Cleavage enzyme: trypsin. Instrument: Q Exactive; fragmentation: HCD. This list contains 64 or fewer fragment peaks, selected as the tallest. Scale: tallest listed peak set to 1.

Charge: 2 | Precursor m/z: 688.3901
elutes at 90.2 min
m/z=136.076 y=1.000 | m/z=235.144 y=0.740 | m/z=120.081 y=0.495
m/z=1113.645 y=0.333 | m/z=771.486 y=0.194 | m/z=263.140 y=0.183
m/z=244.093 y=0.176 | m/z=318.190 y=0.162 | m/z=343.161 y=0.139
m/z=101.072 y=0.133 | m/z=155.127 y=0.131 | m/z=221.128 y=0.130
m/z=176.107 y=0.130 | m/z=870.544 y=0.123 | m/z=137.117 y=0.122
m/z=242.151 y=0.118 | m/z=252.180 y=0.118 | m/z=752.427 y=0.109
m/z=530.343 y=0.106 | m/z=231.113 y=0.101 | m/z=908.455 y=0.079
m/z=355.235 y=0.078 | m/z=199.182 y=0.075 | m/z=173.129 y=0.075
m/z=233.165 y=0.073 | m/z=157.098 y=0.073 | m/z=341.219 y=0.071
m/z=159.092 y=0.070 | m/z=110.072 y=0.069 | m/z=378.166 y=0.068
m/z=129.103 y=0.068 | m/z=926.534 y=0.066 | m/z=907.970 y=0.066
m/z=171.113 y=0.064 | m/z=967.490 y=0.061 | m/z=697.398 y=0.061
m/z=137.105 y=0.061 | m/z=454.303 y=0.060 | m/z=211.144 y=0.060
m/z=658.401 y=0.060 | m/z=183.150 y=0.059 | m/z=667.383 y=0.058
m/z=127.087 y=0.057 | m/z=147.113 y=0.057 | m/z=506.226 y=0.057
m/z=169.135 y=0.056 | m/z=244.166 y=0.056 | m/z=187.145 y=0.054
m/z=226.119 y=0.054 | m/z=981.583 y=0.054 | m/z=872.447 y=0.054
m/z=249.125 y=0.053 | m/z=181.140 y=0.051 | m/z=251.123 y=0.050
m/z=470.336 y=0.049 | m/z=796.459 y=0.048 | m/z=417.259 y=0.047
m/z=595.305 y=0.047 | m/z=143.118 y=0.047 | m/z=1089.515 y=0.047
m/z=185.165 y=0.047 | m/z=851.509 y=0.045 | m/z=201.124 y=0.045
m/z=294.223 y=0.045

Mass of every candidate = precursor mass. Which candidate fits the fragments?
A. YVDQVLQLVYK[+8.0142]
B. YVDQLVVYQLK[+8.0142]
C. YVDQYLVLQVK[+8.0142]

Candidate A.

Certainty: 99%
Identified fragments:
| m/z | ion |
|---|---|
| 136.076 | imm(Y) |
| 235.144 | a2 |
| 1113.645 | y9 |
| 771.486 | y6 |
| 263.140 | b2 |
| 244.093 | internal DQ |
| 318.190 | y2 |
| 343.161 | internal VDQ |
| 101.072 | imm(Q) |
| 155.127 | y1 |
| 137.117 | y1-H2O |
| 242.151 | internal LQ |
| 530.343 | y4 |
| 355.235 | internal LQL |
| 341.219 | internal QVL |
| 378.166 | b3 |
| 454.303 | internal VLQL |
| 658.401 | y5 |
| 506.226 | b4 |
| 981.583 | y8-NH3 |
| 417.259 | y3 |